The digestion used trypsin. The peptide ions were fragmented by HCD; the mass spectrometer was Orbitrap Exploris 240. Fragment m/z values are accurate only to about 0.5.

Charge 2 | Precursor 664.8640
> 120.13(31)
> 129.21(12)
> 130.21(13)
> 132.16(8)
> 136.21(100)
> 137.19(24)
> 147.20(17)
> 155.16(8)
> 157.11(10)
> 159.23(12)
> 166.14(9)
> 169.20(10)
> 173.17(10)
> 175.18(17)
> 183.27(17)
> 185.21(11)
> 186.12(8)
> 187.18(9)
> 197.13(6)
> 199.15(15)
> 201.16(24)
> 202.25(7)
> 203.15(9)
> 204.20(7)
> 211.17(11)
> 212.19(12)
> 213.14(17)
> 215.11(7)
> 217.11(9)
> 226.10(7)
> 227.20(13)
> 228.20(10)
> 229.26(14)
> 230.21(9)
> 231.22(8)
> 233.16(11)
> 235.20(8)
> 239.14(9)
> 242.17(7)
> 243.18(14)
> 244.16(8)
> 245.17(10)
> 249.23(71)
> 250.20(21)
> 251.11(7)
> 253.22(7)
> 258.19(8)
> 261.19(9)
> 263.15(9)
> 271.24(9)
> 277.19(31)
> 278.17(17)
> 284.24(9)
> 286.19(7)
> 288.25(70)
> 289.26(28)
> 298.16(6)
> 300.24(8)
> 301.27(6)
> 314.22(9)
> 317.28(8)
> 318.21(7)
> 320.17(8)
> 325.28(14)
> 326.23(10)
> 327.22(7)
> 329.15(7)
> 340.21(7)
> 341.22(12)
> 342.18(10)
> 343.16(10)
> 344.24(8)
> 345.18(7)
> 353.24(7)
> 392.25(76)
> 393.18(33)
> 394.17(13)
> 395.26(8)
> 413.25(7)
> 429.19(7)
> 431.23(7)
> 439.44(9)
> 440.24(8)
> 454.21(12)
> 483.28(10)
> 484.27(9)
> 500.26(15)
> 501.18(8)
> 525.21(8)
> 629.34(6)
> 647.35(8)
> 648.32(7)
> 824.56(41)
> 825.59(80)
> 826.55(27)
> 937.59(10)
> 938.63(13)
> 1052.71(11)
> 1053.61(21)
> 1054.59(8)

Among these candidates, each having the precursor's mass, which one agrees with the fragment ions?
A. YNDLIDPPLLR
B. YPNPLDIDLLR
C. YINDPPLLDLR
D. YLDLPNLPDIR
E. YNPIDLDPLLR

Choice D (YLDLPNLPDIR).

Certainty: 0.99
Fragment matches:
392.25 → b3+
249.23 → a2+
288.25 → y2+
824.56 → y7+
277.19 → b2+
175.18 → y1+
500.26 → y4+
1052.71 → y9+
157.11 → y1-H2O+
937.59 → y8+
483.28 → y4-NH3+
271.24 → y2-NH3+